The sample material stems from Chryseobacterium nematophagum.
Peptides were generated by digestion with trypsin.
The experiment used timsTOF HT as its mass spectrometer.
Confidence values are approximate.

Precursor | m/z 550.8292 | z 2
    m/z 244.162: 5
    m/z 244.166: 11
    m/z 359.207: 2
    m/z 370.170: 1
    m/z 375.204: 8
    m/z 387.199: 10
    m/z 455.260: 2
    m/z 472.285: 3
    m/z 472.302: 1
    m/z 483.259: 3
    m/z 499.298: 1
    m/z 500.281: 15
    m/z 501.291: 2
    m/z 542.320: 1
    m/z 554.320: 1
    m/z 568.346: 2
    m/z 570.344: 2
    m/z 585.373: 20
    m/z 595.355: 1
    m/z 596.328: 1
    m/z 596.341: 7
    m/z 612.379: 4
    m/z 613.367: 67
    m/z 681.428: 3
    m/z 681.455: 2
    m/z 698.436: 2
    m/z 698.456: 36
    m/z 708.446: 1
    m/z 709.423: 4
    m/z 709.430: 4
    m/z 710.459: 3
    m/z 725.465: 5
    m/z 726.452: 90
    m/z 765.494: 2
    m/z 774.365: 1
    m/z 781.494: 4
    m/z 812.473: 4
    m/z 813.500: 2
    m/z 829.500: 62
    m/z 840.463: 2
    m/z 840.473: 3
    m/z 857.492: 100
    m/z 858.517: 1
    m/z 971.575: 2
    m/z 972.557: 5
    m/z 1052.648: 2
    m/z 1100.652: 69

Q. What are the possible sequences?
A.
  RTEIIIMPK (secure)

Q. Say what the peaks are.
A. [(244.166, "y(2)"), (359.207, "a(3)"), (370.170, "b(3)-NH3"), (375.204, "y(3)"), (387.199, "b(3)"), (472.285, "a(4)"), (483.259, "b(4)-NH3"), (500.281, "b(4)"), (542.320, "precursor-NH3²⁺"), (585.373, "a(5)"), (595.355, "b(5)-H2O"), (596.341, "b(5)-NH3"), (613.367, "b(5)"), (698.456, "a(6)"), (708.446, "b(6)-H2O"), (709.423, "b(6)-NH3"), (726.452, "b(6)"), (829.500, "a(7)"), (840.463, "b(7)-NH3"), (857.492, "b(7)"), (1100.652, "precursor")]

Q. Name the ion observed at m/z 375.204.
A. At m/z 375.204: y(3), corresponding to the last 3 residues (MPK), charge 1+.